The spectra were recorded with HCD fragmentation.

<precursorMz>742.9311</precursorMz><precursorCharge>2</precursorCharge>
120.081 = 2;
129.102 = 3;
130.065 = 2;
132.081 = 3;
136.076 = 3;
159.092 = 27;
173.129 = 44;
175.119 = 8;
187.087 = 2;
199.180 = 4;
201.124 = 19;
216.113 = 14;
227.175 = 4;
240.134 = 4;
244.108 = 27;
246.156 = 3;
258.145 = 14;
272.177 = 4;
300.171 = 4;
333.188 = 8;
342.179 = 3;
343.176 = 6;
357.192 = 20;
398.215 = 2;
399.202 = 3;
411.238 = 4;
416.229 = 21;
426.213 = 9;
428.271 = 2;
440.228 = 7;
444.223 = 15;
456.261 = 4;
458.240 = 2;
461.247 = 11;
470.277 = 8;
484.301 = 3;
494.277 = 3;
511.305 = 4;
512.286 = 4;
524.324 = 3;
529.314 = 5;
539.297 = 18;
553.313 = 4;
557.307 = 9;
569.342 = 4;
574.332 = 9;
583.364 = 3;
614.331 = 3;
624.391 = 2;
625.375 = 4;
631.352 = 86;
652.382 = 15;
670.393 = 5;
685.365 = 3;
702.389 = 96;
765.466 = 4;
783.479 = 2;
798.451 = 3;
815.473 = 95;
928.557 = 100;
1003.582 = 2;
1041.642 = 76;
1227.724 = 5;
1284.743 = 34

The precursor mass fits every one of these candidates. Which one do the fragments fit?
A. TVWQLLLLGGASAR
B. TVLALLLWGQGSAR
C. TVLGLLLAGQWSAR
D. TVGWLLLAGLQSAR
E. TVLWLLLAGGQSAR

Answer: D
Matched b and y ions: 7 for A, 6 for B, 5 for C, 18 for D and 6 for E.

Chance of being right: 0.99
Matched peaks:
- 159.092: immonium W
- 173.129: a2
- 175.119: y1
- 199.180: internal LL-28
- 201.124: b2
- 216.113: internal GW-28
- 227.175: internal LL
- 240.134: b3-18
- 244.108: internal GW
- 246.156: y2
- 258.145: b3
- 272.177: internal WL-28
- 300.171: internal WL
- 333.188: y3
- 343.176: internal VGW
- 357.192: internal GWL
- 416.229: a4
- 426.213: b4-18
- 444.223: b4
- 456.261: internal VGWL
- 461.247: y4
- 470.277: internal GWLL
- 529.314: a5
- 539.297: b5-18
- 557.307: b5
- 574.332: y5
- 614.331: y6-17
- 631.352: y6
- 652.382: b6-18
- 670.393: b6
- 685.365: y7-17
- 702.389: y7
- 765.466: b7-18
- 783.479: b7
- 798.451: y8-17
- 815.473: y8
- 928.557: y9
- 1041.642: y10
- 1227.724: y11
- 1284.743: y12